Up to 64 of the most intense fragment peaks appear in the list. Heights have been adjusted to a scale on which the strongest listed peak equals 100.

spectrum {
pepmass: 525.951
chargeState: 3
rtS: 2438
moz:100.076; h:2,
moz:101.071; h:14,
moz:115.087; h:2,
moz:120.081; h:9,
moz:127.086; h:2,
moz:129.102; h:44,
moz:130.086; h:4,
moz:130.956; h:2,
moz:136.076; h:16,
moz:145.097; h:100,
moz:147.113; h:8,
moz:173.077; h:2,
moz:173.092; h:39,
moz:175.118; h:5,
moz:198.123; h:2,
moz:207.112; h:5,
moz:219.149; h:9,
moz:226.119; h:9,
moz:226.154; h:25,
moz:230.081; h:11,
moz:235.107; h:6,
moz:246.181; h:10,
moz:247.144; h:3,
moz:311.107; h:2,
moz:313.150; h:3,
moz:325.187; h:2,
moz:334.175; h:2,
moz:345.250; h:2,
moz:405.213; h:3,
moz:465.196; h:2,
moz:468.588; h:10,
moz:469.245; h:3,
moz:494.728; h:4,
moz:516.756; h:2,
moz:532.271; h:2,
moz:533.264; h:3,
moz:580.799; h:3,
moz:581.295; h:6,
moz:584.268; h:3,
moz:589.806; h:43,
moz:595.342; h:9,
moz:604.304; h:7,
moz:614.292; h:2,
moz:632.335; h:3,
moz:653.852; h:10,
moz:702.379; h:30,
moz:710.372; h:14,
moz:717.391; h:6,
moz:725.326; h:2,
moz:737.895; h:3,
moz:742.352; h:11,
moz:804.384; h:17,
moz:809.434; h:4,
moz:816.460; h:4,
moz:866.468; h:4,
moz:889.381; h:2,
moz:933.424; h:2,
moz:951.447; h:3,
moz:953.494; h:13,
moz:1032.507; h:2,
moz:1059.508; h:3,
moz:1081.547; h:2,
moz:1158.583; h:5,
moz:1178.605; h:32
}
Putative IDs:
1. TAPKPQSGVDSYVVK, secure, 99%
PTMs: none
Molecular formula: C70H114N18O23
Monoisotopic mass: 1574.8304 Da
Share of listed intensity explained: 74%
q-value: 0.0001
Order not fixed by the main ion series: S7-G8, S11-Y12
Peak assignments: {"147.113": "y1", "246.181": "y2", "345.250": "y3", "595.342": "y5", "809.434": "y7", "953.494": "y9", "1081.547": "y10", "1178.605": "y11", "589.806": "y11^2+", "653.852": "y12^2+", "702.379": "y13^2+", "468.588": "y13^3+", "737.895": "y14^2+", "173.092": "b2", "866.468": "b9", "129.102": "y1-H2O", "130.086": "y1-NH3", "532.271": "y10-H2O^2+", "580.799": "y11-H2O^2+", "581.295": "y11-NH3^2+", "145.097": "a2", "198.123": "int. PQ-CO", "226.119": "int. PQ", "226.154": "int. PK", "313.150": "int. PQS", "465.196": "int. VDSY", "584.268": "int. PQSGVD", "101.071": "Q immonium", "136.076": "Y immonium"}

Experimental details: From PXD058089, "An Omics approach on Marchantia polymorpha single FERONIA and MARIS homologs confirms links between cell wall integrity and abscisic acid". Sample organism: Marchantia polymorpha. Sample conditions: run type: fraction series; material: thallus with rhizoids; pooled conditions: Tak-1, Tak-2, Mpfer-1, Mpmri-1; extract: strong cation exchange fractionation; fraction: SCX fraction 7. Proteolysis: trypsin. Spectra from Q Exactive Plus, fragmentation method HCD.